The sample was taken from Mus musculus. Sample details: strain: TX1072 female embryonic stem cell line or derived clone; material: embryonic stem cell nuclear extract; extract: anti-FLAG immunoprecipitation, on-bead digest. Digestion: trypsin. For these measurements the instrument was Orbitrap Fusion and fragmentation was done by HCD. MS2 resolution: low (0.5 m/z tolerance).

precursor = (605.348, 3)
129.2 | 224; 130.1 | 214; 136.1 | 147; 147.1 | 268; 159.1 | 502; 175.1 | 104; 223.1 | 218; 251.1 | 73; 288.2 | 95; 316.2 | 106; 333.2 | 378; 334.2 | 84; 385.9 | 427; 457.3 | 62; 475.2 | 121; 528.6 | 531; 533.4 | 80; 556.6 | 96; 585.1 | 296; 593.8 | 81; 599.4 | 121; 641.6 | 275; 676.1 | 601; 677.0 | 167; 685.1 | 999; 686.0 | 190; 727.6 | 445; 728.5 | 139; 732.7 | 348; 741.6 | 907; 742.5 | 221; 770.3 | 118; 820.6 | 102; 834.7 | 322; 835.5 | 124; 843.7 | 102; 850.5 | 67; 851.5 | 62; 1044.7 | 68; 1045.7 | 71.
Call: ARGTRLDGLDLISIWK [secure, 99%]
PTMs: none
Chemical formula: C81H136N24O23
Monoisotopic mass: 1813.0210 Da
Neutral mass: 1813.022 Da
Residues the ladder does not order: A1-D7, G8-D10
Fragment assignments: 129.2 = y1-H2O, 147.1 = y1, 159.1 = immonium W, 316.2 = y2-NH3, 333.2 = y2, 385.9 = b7^2 or b4, 528.6 = b10^2, 533.4 = y4, 585.1 = b11^2, 599.4 = prec-H2O^3, 641.6 = b12^2, 685.1 = b13^2, 741.6 = b14^2, 770.3 = b7, 834.7 = b15^2, 1044.7 = y9